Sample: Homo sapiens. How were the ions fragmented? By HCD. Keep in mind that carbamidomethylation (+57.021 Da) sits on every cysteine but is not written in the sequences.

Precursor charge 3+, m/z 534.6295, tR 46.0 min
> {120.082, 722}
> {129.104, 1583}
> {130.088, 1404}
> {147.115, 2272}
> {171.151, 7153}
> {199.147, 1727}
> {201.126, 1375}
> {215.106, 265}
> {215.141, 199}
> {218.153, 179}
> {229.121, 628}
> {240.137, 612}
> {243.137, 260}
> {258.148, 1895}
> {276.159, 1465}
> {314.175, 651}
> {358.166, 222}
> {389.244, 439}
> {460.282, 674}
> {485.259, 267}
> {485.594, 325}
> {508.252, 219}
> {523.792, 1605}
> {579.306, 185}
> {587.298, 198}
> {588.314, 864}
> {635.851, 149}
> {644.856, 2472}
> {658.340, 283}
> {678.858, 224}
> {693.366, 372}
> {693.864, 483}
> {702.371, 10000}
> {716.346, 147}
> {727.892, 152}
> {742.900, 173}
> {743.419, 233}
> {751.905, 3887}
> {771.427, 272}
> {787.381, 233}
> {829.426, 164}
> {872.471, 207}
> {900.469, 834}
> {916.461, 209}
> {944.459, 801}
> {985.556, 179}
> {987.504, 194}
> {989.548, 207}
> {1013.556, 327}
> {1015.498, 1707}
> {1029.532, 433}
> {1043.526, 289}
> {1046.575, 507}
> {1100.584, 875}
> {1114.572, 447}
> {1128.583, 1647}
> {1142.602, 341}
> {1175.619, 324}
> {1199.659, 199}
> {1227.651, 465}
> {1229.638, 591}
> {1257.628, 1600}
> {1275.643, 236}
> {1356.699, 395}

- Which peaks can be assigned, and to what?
  147.12,y1 +K
276.16,y2 +Q[Deamidated]
389.24,y3 +L
1046.58,y8
523.79,y8 2+
1175.62,y9 +E
588.31,y9 2+
644.86,y10 2+ +L
702.37,y11 2+ +D
751.91,y12 2+ +V
199.15,b2 +VV
314.18,b3 +D
129.10,y1-H2O
130.09,y1-NH3
258.15,y2-H2O
1029.53,y8-NH3
579.31,y9-H2O 2+
635.85,y10-H2O 2+
693.37,y11-H2O 2+
693.86,y11-NH3 2+
742.90,y12-H2O 2+
171.15,a2
201.13,DL-CO internal
215.14,LE-CO internal
229.12,DL internal
243.14,LE internal

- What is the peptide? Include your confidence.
  VVDLEKNRQMLQ[Deamidated]K (confidence 0.98)

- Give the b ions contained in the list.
  b2 and b3.

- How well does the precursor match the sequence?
  The m/z calculates to 534.6275, so the error is +3.7 ppm.

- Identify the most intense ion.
  The ion observed at m/z 702.371 is y11 2+. It represents the last 11 residues (DLEKNRQMLQK), charge 2+.

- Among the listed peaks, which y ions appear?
  y1, y2, y3, y8, y9, y10, y11 and y12.